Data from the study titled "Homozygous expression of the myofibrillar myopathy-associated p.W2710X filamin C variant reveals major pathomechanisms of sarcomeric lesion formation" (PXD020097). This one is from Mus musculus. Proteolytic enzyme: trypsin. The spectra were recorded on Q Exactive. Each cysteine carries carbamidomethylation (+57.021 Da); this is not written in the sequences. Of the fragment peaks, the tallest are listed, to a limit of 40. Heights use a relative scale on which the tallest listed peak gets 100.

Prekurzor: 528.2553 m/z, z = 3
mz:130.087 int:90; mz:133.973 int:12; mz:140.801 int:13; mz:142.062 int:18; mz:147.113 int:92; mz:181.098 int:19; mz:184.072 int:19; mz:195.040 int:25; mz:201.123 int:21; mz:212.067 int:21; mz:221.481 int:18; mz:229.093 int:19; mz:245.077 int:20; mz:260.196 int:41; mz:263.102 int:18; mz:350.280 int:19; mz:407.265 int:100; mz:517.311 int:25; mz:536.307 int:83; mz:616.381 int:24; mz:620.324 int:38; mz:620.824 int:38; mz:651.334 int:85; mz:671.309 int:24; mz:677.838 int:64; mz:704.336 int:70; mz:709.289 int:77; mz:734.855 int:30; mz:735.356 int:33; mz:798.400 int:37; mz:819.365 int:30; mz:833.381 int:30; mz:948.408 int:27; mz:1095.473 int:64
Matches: {"NNDGRIDFDEFLK": "99%"}
Modified residues: none
Calculated mass: 1581.7423 Da
Intensity explained: 60%
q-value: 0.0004
Order taken from the database: G4-D7
Annotation:
407.265 → y3
147.113 → y1
130.087 → y1-NH3
651.334 → y5
536.307 → y4
677.838 → y11++
260.196 → y2
620.824 → y10++ 13C
620.324 → y10++
798.400 → y6
735.356 → y12++ 13C
734.855 → y12++
212.067 → b2-NH3
245.077 → int. DE
229.093 → b2
263.102 → int. DF